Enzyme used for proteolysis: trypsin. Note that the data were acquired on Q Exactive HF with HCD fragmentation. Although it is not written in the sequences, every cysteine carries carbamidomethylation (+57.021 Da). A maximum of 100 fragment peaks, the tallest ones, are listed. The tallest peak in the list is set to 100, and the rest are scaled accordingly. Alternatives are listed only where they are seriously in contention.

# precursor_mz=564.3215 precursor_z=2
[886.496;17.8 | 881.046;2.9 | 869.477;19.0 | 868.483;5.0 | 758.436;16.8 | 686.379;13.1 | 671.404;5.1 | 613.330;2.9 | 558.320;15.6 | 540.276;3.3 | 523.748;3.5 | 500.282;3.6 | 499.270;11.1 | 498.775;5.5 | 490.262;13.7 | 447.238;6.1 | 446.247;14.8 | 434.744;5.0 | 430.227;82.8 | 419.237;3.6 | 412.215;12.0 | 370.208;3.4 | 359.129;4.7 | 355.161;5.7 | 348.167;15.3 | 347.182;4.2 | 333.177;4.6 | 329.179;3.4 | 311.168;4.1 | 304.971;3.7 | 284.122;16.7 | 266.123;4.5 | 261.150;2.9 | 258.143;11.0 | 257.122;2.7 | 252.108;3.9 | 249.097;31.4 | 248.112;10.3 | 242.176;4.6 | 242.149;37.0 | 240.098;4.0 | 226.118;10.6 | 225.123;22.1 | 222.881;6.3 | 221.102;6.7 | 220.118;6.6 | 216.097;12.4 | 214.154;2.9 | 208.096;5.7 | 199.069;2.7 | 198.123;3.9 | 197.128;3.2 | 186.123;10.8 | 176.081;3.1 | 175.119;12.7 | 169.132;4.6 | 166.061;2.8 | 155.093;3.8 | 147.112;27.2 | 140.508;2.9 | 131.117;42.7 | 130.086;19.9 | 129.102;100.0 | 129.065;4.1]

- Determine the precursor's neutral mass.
  1126.628 Da, i.e. (m/z − 1.00728) × 2.

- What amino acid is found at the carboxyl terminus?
  The residue is lysine (K).

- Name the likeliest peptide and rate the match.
  LQQSLKPGEK (0.99)

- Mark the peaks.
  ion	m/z
y1	147.112
y3	333.177
y4	430.227
y5	558.320
y6	671.404
y7	758.436
y8	886.496
b2	242.149
b3	370.208
y1-H2O	129.102
y1-NH3	130.086
y2-H2O	258.143
y4-H2O	412.215
y8-H2O	868.483
y8-NH3	869.477
y8-H2O^2	434.744
y9-H2O^2	498.775
y9-NH3^2	499.270
b2-NH3	225.123
a2	214.154
int(QS)	216.097
int(QQ)	257.122
int(PGE)	284.122
int(QSL-H2O)	311.168
int(QSL)	329.179

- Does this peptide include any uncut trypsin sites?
  Count: 0.